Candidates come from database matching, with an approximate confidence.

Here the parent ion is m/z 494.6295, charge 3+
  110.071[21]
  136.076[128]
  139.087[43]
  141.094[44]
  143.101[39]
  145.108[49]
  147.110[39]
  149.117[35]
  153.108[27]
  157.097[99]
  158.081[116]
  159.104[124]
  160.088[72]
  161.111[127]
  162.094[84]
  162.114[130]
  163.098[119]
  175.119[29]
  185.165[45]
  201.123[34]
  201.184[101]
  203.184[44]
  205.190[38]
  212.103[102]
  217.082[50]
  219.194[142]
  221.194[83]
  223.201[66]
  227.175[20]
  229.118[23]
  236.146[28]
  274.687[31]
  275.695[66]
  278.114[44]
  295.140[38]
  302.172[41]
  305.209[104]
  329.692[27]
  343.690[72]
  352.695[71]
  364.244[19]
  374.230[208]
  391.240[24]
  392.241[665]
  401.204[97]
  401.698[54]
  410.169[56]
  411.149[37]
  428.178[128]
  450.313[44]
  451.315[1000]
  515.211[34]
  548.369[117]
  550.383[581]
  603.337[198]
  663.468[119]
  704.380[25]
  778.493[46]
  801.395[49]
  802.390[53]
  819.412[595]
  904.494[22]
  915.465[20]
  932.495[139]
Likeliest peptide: (itraq8)-SPNTDLVK(itraq8) - 0.99
Modified residues: an iTRAQ 8-plex tag on the N-terminus and an iTRAQ 8-plex tag on K8 | Formula: C51[13C]14H112N16[15N]2O20 | Explained intensity: 58% | Bonds covered: 6 of 7 | Precursor neutral mass: 1480.867 Da | Order taken from the database: P2-N3
Labelled peaks:
  110.071[21] = unknown
  136.076[128] = unknown
  139.087[43] = unknown
  141.094[44] = unknown
  143.101[39] = unknown
  145.108[49] = unknown
  147.110[39] = unknown
  149.117[35] = unknown
  153.108[27] = unknown
  157.097[99] = unknown
  158.081[116] = unknown
  159.104[124] = unknown
  160.088[72] = unknown
  161.111[127] = unknown
  162.094[84] = unknown
  162.114[130] = unknown
  163.098[119] = unknown
  175.119[29] = unknown
  185.165[45] = unknown
  201.123[34] = internal DL-CO
  201.184[101] = unknown
  203.184[44] = unknown
  205.190[38] = unknown
  212.103[102] = internal PN
  217.082[50] = internal TD
  219.194[142] = unknown
  221.194[83] = unknown
  223.201[66] = unknown
  227.175[20] = unknown
  229.118[23] = internal DL
  236.146[28] = unknown
  274.687[31] = unknown
  275.695[66] = y2++
  278.114[44] = unknown
  295.140[38] = unknown
  302.172[41] = unknown
  305.209[104] = cleaved tag
  329.692[27] = unknown
  343.690[72] = unknown
  352.695[71] = unknown
  364.244[19] = a1
  374.230[208] = unknown
  391.240[24] = unknown
  392.241[665] = b1
  401.204[97] = unknown
  401.698[54] = unknown
  410.169[56] = unknown
  411.149[37] = unknown
  428.178[128] = internal PNTD
  450.313[44] = unknown
  451.315[1000] = y1
  515.211[34] = unknown
  548.369[117] = unknown
  550.383[581] = y2
  603.337[198] = b3
  663.468[119] = y3
  704.380[25] = b4
  778.493[46] = y4
  801.395[49] = b5-H2O
  802.390[53] = b5-NH3
  819.412[595] = b5
  904.494[22] = a6
  915.465[20] = b6-NH3
  932.495[139] = b6

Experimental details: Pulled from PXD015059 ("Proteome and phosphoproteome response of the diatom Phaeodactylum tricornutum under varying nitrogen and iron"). The sample material stems from Phaeodactylum tricornutum. Recorded for this sample: material: cells. Proteolysis: trypsin. Spectra from LTQ Orbitrap Velos.